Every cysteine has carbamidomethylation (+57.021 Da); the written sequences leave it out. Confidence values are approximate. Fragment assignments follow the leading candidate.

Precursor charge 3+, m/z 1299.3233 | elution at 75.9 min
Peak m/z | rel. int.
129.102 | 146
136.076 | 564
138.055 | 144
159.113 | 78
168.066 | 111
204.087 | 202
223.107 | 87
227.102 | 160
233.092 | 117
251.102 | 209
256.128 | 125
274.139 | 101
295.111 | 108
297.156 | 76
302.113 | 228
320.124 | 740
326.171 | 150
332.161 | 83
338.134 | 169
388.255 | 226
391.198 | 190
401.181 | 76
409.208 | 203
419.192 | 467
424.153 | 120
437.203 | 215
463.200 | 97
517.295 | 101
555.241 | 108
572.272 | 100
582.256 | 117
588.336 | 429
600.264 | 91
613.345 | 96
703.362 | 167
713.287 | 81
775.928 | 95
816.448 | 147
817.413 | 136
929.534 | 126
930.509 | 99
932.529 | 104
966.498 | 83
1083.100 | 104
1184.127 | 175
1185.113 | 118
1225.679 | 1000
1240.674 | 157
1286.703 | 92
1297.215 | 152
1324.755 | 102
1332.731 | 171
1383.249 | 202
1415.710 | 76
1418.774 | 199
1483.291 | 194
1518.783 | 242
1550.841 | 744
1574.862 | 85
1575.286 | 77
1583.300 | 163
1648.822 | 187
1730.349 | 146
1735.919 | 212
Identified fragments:
- y4, 388.255
- y5 +E, 517.295
- y6 +A, 588.336
- y7 +D, 703.362
- y8 +L, 816.448
- y9 +L, 929.534
- y12 +PAQ, 1225.679
- y12^2+, 613.345
- y13 +V, 1324.755
- y15 +PE, 1550.841
- y15^2+, 775.928
- y17 +GQ, 1735.919
- y18^2+ +K, 932.529
- y21^2+ +TSL, 1083.100
- y23^2+ +SD, 1184.127
- y24^2+ +L, 1240.674
- y25^2+ +L, 1297.215
- y26^2+ +A, 1332.731
- y27^2+ +T, 1383.249
- y28^2+ +A, 1418.774
- y29^2+ +E, 1483.291
- y30^2+ +A, 1518.783
- b2 +YS, 251.102
- b3 +S, 338.134
- b4 +V, 437.203
- b5 +Y, 600.264
- y1-18, 129.102
- b2-18, 233.092
- b3-18, 320.124
- b4-18, 419.192
- b5-18, 582.256
- b6-18, 713.287
- a2, 223.107
- a4, 409.208
- a5, 572.272
- internal PE, 227.102
- internal SSV-18, 256.128
- internal SSV, 274.139
- internal YM, 295.111
- internal PAQ, 297.156
- internal PEV, 326.171
- internal YME, 424.153
- immonium Y, 136.076
Interpretation: YSSVYMEAEATALLSDTSLKGQPEVPAQLLDAEGAIK
How sure: secure
Modified residues: none; Formula: C171H275N41O60S; Monoisotopic mass: 3894.9449 Da; Source protein: Calcium-binding tyrosine phosphorylation-regulated protein (CABYR, O75952); Protein positions: 374-410; Taxon: Homo sapiens; Observed mass: 3894.948 Da; Order not fixed by the main ion series: Y1-S2, M6-E7, S15-D16, T17-L19, G21-Q22, P23-E24, P26-Q28, G34-K37

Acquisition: Sampled organism(s): Homo sapiens. Recorded for this sample: material: ejaculated spermatozoa. Digest: trypsin. The spectra were recorded with HCD fragmentation.